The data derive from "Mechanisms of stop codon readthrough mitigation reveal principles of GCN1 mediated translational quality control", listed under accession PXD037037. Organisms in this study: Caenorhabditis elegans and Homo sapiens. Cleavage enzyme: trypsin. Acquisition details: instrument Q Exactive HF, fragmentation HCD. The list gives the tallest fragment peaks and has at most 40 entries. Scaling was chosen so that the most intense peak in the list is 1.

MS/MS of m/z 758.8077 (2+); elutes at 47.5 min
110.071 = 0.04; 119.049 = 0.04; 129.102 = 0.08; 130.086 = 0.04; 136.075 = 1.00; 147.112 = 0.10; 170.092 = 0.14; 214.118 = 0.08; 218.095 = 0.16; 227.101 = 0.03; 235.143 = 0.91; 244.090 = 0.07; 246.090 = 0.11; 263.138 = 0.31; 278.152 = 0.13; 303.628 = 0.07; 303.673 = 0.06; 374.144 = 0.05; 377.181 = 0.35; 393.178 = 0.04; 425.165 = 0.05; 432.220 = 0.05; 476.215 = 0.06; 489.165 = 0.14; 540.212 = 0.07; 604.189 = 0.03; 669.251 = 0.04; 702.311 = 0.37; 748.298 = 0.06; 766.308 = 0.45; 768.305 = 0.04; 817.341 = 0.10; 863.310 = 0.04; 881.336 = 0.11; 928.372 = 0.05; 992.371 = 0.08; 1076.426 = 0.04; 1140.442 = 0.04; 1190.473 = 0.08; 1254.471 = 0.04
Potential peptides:
- YVNMQDPEM[Oxidation]DMK (prob. 99%)
Modifications: oxidation on M9
Matched intensity: 88%
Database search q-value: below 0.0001
Protein match: NADH dehydrogenase [ubiquinone] iron-sulfur protein 8, mitochondrial (NDUFS8, O00217)
Residues: 38-49
Order taken from the database: Y1-V2, M4-Q5
Assigned peaks:
110.071 = 0.04 "?"; 119.049 = 0.04 "?"; 129.102 = 0.08 "y1-H2O"; 130.086 = 0.04 "y1-NH3"; 136.075 = 1.00 "imm(Y)"; 147.112 = 0.10 "y1"; 170.092 = 0.14 "?"; 214.118 = 0.08 "internal VN"; 218.095 = 0.16 "internal NM-CO"; 227.101 = 0.03 "internal PE"; 235.143 = 0.91 "a2"; 244.090 = 0.07 "internal QD"; 246.090 = 0.11 "internal NM"; 263.138 = 0.31 "b2"; 278.152 = 0.13 "y2"; 303.628 = 0.07 "?"; 303.673 = 0.06 "?"; 374.144 = 0.05 "?"; 377.181 = 0.35 "b3"; 393.178 = 0.04 "y3"; 425.165 = 0.05 "?"; 432.220 = 0.05 "?"; 476.215 = 0.06 "y4-CH4SO"; 489.165 = 0.14 "internal DPEM[Oxidation]"; 540.212 = 0.07 "y4"; 604.189 = 0.03 "?"; 669.251 = 0.04 "y5"; 702.311 = 0.37 "y6-CH4SO"; 748.298 = 0.06 "y6-H2O"; 766.308 = 0.45 "y6"; 768.305 = 0.04 "?"; 817.341 = 0.10 "y7-CH4SO"; 863.310 = 0.04 "?"; 881.336 = 0.11 "y7"; 928.372 = 0.05 "?"; 992.371 = 0.08 "y8-NH3"; 1076.426 = 0.04 "?"; 1140.442 = 0.04 "y9"; 1190.473 = 0.08 "y10-CH4SO"; 1254.471 = 0.04 "y10"